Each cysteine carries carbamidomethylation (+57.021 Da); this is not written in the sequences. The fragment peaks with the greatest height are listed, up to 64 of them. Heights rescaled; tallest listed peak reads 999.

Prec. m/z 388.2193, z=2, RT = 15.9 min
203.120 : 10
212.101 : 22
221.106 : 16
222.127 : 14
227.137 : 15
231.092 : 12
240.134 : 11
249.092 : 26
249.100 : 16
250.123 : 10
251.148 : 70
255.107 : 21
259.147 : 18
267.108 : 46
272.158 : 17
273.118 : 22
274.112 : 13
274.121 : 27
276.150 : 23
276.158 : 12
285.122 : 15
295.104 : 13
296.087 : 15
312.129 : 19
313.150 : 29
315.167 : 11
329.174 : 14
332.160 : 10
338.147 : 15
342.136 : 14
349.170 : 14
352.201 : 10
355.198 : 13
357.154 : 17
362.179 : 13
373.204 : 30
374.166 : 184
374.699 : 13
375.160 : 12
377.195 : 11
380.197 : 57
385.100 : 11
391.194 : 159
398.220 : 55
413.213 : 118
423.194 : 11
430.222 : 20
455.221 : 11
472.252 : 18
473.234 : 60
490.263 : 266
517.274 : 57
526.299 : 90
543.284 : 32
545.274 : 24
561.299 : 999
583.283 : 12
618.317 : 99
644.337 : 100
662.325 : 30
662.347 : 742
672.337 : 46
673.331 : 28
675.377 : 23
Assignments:
273.12	y(2)-NH3
374.17	y(3)-NH3
391.19	y(3)
472.25	y(4)-H2O
473.23	y(4)-NH3
490.26	y(4)
543.28	y(5)-H2O
561.30	y(5)
644.34	y(6)-H2O
662.35	y(6)
Best match: ITAVTDR
Estimated probability: 0.99
Mods: none
Molecular formula: C32H58N10O12
Theoretical neutral mass: 774.4236 Da
Precursor mass error: +0.6 ppm
Cleavages seen: 4 of 6
Protein: Ribonuclease E (rne, A0A0H3CAR6)
Residues: 200-206
Organism: Caulobacter vibrioides

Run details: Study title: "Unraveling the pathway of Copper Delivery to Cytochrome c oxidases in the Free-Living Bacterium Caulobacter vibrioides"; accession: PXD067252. The biological material was derived from Caulobacter vibrioides NA1000. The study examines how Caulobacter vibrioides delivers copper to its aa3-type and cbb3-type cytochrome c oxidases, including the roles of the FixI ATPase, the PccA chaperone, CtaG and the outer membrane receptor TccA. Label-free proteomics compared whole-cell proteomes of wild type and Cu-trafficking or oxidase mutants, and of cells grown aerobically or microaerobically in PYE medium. Conditions of this sample: strain: NA1000; material: whole cells. Digestion enzyme: trypsin. Mass spectrometer used: timsTOF Pro.